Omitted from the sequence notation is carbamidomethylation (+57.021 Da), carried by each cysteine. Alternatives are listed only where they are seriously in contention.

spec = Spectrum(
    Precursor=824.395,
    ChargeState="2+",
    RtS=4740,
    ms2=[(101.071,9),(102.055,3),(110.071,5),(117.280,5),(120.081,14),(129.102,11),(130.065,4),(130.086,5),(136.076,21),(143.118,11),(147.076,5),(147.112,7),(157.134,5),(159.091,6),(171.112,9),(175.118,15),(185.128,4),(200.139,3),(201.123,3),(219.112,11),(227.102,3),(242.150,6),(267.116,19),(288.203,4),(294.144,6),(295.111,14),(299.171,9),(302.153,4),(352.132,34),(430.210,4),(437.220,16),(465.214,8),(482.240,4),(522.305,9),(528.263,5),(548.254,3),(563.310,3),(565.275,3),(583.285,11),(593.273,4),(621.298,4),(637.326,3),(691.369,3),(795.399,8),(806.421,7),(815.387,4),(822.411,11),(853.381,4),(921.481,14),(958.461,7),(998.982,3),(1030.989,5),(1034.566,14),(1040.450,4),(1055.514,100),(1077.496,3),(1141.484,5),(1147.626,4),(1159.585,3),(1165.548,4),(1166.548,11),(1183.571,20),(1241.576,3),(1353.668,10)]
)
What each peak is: 175.12 = y1, 288.20 = y2, 522.31 = y4, 637.33 = y5, 795.40 = y7, 958.46 = y8, 1055.51 = y9, 528.26 = y9^2+, 1183.57 = y10, 1353.67 = y12, 295.11 = b2, 352.13 = b3, 465.21 = b4, 593.27 = b5, 1166.55 = y10-NH3, 583.29 = y10-H2O^2+, 267.12 = a2, 437.22 = a4, 565.28 = a5, 815.39 = p-H2O^2+, 143.12 = int(GI-CO), 171.11 = int(GI), 242.15 = int(IQ), 299.17 = int(GIQ), 302.15 = int(MGI), 430.21 = int(MGIQ), 101.07 = imm(Q), 136.08 = imm(Y)
Call: YMGIQPYGTDAYLR (0.99)
Elemental formula: C75H110N18O22S; Calculated mass: 1646.7763 Da; Explained intensity: 65%; Bond coverage: 10 of 13; Residues the ladder does not order: Y1-M2, G8-T9, A11-Y12

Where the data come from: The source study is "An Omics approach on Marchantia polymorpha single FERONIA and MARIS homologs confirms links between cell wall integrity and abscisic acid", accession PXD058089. Derived from Marchantia polymorpha. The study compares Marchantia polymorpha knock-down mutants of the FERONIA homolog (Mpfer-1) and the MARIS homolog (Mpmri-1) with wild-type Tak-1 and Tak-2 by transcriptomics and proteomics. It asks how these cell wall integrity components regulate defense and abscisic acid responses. Conditions of this sample: run type: fraction series; material: thallus with rhizoids; pooled conditions: Tak-1, Tak-2, Mpfer-1, Mpmri-1; extract: strong cation exchange fractionation; fraction: SCX fraction 8. Cleaved with trypsin. MS2 spectra: HCD, acquired on Q Exactive Plus.